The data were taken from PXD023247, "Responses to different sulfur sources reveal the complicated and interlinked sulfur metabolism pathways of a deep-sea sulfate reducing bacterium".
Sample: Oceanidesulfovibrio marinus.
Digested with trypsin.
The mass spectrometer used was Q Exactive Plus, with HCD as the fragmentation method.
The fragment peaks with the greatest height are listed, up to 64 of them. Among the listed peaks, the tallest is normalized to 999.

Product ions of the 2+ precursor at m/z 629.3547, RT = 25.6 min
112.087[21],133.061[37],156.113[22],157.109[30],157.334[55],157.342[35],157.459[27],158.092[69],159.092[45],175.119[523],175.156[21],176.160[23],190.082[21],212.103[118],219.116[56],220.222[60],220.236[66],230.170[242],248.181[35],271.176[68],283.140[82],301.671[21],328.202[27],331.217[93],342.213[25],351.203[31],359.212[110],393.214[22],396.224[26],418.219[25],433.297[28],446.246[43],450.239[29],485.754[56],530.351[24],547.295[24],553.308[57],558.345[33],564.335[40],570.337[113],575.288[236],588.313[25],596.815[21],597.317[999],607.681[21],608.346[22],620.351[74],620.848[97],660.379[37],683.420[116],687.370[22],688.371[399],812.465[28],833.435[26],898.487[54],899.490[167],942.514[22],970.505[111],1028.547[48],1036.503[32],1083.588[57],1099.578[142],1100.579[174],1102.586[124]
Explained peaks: 175.119 [y1+ +R] | 570.337 [y5+] | 683.420 [y6+ +I] | 342.213 [y6++] | 812.465 [y7+ +E] | 899.490 [y8+ +S] | 359.212 [b1+ +(tmt)-E] | 446.246 [b2+ +S] | 575.288 [b3+ +E] | 688.371 [b4+ +I] | 970.505 [b7+ +PNA] | 1083.588 [b8+ +L] | 157.109 [y1-H2O+] | 158.092 [y1-NH3+] | 271.176 [y2-NH3+] | 553.308 [y5-NH3+] | 331.217 [a1+] | 547.295 [a3+] | 660.379 [a4+] | 942.514 [a7+] | 620.351 [precursor-H2O++] | 212.103 [PN internal] | 283.140 [PNA internal] | 396.224 [IPNA internal] | 112.087 [immonium R-NH3] | 230.170 [cleaved tag] | 620.848 [precursor-H2O++ 13C]
Best hit: (tmt)-ESEIPNALR
Confidence: 0.99
Mods: a TMT 6/10/11-plex tag on the N-terminus
Calculated mass: 1256.6928 Da
Precursor mass error: +1.7 ppm
Share of listed intensity explained: 54%
Backbone bonds with an ion: 6 of 8
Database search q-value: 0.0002
Species: Oceanidesulfovibrio marinus
Observed mass: 1256.695 Da
Residues the ladder does not order: P5-A7